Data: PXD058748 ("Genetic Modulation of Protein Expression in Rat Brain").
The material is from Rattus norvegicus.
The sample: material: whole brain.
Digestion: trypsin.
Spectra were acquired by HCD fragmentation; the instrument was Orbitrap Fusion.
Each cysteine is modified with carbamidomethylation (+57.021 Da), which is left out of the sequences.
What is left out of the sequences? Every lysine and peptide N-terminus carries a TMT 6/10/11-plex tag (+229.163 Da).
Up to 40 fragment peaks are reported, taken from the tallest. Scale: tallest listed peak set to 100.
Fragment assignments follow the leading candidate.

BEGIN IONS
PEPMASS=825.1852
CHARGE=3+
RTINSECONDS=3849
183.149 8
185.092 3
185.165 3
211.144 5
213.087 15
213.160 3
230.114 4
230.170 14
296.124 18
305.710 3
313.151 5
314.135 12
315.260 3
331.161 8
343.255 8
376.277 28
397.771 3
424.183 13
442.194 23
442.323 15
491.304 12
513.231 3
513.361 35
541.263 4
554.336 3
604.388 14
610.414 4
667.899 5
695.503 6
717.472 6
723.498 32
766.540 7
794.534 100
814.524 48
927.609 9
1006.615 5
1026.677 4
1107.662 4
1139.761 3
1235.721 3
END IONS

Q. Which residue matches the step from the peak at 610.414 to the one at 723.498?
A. Gap: 113.084 | Match: leucine or isoleucine (L/I) | Residue mass: 113.084

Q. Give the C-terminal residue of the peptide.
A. Residue: lysine (K).

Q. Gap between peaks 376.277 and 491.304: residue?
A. Observed difference: 115.027. Matching residue: aspartate (D). Residue mass: 115.027.

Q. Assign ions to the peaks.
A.
int. PL-CO 183.149
int. PD-CO 185.092
int. VL-CO 185.165
int. PL 211.144
int. PD 213.087
int. VL 213.160
int. TQ 230.114
cleaved tag 230.170
int. PDT-H2O 296.124
int. PDT 314.135
a1 315.260
b1 343.255
y1 376.277
int. PDTQ 442.194
b2 442.323
y2 491.304
b3 513.361
int. PDTQV 541.263
y3 604.388
b4 610.414
a5 695.503
y4 717.472
b5 723.498
a6 766.540
b6 794.534
y5 814.524
y6 927.609
b8 1006.615
y7 1026.677
b9 1107.662
y8 1139.761
b10 1235.721

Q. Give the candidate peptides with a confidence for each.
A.
#1 LVAPLAPDTQVLVIPLLDK - 0.99

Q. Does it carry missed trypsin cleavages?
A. Zero.

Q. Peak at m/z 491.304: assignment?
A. The ion y2 accounts for m/z 491.304: the last 2 residues (DK), charge 1+.

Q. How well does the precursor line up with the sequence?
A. The error is 0.0 ppm, given a calculated m/z of 825.1852.

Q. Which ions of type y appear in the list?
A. y1, y2, y3, y4, y5, y6, y7 and y8.